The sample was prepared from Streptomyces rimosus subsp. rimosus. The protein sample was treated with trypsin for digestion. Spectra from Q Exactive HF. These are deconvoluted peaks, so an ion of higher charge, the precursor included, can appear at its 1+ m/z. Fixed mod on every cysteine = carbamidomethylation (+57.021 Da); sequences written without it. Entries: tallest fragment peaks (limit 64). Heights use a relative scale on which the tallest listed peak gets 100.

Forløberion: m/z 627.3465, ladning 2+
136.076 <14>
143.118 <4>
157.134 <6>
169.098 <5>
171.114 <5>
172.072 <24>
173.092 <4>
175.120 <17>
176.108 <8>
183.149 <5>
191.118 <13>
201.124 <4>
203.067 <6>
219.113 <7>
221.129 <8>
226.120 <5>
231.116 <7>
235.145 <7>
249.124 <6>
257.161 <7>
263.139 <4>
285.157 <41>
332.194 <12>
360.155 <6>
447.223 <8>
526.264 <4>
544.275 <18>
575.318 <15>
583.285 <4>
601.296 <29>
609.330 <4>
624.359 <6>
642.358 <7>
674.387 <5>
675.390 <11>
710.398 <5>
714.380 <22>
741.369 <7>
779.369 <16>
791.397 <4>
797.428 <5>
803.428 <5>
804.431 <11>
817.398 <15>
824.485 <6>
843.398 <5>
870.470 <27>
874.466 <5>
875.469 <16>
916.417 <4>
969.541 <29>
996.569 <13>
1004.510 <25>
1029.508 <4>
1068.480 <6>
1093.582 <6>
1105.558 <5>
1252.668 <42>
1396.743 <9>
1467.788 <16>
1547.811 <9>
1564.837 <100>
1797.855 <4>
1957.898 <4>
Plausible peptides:
1) NGIVGVIGPN[Deamidated]GAGK: 99%
Modified residues: deamidation on N10; Molecular formula: C54H92N16O18; Monoisotopic mass: 1252.6776 Da; Share of listed intensity explained: 28%; Cleavages seen: 8 of 13; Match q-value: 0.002; Source protein: Energy-dependent translational throttle protein EttA (ettA, A0ABY3Z888); Protein positions: 347-360; Organism: Streptomyces rimosus; Precursor neutral mass: 1252.678 Da
What each peak is:
ion	m/z
b2	172.072
a3	257.161
b3	285.157
y4	332.194
y5	447.223
y6	544.275
y7	601.296
y8	714.380
y10	870.470
y11	969.541